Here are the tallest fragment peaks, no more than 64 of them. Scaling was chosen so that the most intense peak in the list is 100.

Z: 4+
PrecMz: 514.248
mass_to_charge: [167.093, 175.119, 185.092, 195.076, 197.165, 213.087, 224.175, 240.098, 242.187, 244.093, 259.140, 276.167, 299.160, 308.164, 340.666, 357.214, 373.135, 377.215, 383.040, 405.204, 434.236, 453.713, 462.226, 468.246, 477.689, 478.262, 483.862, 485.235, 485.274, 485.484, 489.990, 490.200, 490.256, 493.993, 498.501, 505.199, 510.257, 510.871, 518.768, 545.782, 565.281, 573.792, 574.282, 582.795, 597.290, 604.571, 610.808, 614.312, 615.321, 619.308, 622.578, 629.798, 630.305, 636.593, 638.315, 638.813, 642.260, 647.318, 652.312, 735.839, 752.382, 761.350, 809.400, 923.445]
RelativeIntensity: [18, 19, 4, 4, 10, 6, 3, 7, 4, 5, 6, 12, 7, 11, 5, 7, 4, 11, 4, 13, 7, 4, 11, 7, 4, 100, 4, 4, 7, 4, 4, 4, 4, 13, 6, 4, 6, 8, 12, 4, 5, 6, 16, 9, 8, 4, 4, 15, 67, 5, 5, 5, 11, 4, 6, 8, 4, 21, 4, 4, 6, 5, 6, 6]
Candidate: KLDQEM(+15.99)EQLNH(+57.02)HTTTR
Estimated probability: 90%
Molecular formula: C83H136N28O31S
Theoretical neutral mass: 2052.9647 Da
Intensity explained: 70%
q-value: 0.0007
Protein: DNA repair protein RAD50 (RAD50, Q92878)
Organism: Homo sapiens
Neutral mass: 2052.963 Da
Ion assignments: 175.119 y1 | 224.175 b2-H2O | 242.187 b2 | 244.093 DQ internal | 259.140 y2-NH3 | 276.167 y2 | 299.160 y5-H2O(2+) | 308.164 y5(2+) | 357.214 b3 | 373.135 DQE internal | 377.215 y3 | 405.204 y6(2+) | 453.713 y7-NH3(2+) | 462.226 y7(2+) | 468.246 b4-NH3 | 478.262 y4 | 485.235 EQLN internal | 485.274 b4 | 510.257 y8-NH3(2+) | 518.768 y8(2+) | 573.792 y9-H2O(2+) | 574.282 y9-NH3(2+) | 582.795 y9(2+) | 597.290 b5-NH3 | 614.312 b5 | 615.321 y5 | 638.315 y10-H2O(2+) | 638.813 y10-H2O(2+) 13C | 647.318 y10(2+) | 761.350 b6 | 809.400 y6 | 923.445 y7

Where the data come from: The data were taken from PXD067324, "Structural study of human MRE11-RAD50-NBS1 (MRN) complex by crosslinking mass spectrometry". The sample material stems from Homo sapiens. The proteins had been digested by trypsin. Instrument used: Orbitrap Exploris 480. Note that fragments of known charge are reported as if singly charged.